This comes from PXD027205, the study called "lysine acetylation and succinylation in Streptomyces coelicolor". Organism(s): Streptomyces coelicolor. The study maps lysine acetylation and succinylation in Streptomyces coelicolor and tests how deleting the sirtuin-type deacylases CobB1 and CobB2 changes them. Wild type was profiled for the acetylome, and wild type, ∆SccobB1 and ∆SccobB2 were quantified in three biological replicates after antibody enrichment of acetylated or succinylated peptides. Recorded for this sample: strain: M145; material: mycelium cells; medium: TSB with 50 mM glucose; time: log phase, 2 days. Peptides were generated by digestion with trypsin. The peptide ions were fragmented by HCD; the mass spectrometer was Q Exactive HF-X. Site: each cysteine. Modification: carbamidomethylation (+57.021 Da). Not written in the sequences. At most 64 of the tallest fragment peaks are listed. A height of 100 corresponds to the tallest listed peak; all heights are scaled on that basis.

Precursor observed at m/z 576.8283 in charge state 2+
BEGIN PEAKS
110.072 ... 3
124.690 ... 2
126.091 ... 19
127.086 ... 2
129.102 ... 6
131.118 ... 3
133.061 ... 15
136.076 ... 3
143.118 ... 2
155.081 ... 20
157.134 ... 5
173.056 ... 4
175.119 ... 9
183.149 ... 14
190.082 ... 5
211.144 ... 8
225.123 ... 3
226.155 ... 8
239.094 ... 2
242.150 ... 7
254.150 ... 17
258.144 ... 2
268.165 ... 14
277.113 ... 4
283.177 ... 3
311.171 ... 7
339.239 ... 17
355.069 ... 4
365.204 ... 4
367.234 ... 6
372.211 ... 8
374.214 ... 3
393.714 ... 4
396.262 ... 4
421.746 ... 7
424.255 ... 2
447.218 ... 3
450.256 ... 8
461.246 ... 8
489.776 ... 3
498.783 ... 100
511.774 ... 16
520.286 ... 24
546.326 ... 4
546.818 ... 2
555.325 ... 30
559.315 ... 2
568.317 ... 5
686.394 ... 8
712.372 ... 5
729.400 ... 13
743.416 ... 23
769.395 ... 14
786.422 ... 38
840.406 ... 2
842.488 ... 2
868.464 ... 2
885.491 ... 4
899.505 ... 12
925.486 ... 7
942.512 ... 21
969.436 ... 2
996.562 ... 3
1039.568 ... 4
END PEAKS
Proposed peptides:
1. LPGVGPK(carb)SAQR	probable
Modified residues: carbamylation on K7 | Formula: C49H85N17O15 | Calculated monoisotopic mass: 1151.6411 Da | Error: +0.8 ppm | Bonds covered: 8 of 10 | Organism: Streptomyces coelicolor | Order not fixed by the main ion series: P6-K7, A9-Q10
Identified fragments:
175.119  y1
183.149  a2
211.144  b2
254.150  int. PGV
268.165  b3
311.171  int. PGVG
339.239  a4
365.204  y6++
367.234  b4
374.214  y3
393.714  y7++
396.262  a5
424.255  b5
461.246  y4
489.776  b10++
511.774  y10-NH3++
520.286  y10++
568.317  p-NH3++
712.372  y6-NH3
729.400  y6
769.395  y7-NH3
786.422  y7
868.464  y8-NH3
885.491  y8
925.486  y9-NH3
942.512  y9
1039.568  y10